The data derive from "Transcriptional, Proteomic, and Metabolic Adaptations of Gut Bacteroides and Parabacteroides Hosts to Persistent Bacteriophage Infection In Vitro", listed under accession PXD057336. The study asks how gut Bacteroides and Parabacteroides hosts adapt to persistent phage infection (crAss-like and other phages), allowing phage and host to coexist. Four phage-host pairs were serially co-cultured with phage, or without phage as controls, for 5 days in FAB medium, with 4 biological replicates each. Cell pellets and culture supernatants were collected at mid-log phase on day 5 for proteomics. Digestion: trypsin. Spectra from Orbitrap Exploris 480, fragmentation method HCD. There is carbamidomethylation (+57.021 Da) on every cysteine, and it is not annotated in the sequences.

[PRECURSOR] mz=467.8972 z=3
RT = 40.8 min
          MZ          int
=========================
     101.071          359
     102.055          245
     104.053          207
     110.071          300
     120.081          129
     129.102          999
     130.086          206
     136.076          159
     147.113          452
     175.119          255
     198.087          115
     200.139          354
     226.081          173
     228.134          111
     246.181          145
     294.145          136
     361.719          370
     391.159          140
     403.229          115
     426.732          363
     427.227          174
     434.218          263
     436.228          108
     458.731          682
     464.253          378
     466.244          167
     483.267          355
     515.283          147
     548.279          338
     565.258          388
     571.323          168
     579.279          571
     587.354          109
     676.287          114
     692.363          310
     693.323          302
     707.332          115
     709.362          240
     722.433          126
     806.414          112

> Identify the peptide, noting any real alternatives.
#1 QRPTPEQMMQR (99%)

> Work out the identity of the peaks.
175.119  y1 +R
434.218  y3 +MQ
565.258  y4 +M
693.323  y5 +Q
483.267  b4
709.362  b6 +PE
676.287  y5-NH3
466.244  b4-NH3
101.071  a1
102.055  imm E
104.053  imm M

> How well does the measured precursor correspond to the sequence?
From the calculated m/z, 467.8957, an error of +3.2 ppm follows.